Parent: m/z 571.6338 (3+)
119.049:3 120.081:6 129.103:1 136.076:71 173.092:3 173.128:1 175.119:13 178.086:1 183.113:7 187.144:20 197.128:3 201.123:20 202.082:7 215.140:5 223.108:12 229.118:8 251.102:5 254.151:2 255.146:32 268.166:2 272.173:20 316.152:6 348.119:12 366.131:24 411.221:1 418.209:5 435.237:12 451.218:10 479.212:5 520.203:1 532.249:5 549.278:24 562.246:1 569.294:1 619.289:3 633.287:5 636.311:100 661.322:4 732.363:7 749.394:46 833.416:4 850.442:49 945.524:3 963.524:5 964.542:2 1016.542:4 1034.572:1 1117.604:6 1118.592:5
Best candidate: YSDIVTALTLSNYPR
Probability correct: 99%
PTMs: none
Molecular formula: C77H121N19O25
Explained intensity: 95%
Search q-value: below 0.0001
Residues whose order the peaks leave open: Y1-S2, V5-T6
What each peak is: {"636.311": "y_5", "136.076": "Imm-Y", "850.442": "y_7", "749.394": "y_6", "255.146": "y_2-NH3", "366.131": "b_3", "549.278": "y_4", "187.144": "int. LT-CO", "272.173": "y_2", "201.123": "int. VT", "175.119": "y_1", "435.237": "y_3", "348.119": "b_3-H2O", "223.108": "a_2", "451.218": "a_4", "229.118": "int. DI", "732.363": "b_7-H2O", "202.082": "int. SN", "183.113": "int. VT-H2O", "1117.604": "y_10-H2O", "316.152": "int. SDI", "963.524": "y_8", "479.212": "b_4", "532.249": "y_4-NH3", "215.140": "int. LT", "418.209": "y_3-NH3", "251.102": "b_2", "1118.592": "y_10-NH3", "661.322": "b_6-H2O", "1016.542": "y_9-H2O", "833.416": "y_7-NH3", "945.524": "y_8-H2O", "197.128": "int. LT-H2O", "619.289": "y_5-NH3", "173.092": "int. TA", "1034.572": "y_9", "173.128": "int. VT-CO"}

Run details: Sample origin: Arabidopsis thaliana. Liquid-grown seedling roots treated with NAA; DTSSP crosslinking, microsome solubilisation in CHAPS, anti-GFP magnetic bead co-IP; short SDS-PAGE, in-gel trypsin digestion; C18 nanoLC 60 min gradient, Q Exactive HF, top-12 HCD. Recorded for this sample: strain: Col-0; material: roots; treatment: naphthyl acetic acid; dose: 5 µM; time: 3 days after treatment (17 days growth); medium: 0.3x Murashige and Skoog, 1% sucrose, liquid; extract: anti-GFP co-immunoprecipitation of crosslinked microsomes. Proteins were subjected to digestion with trypsin.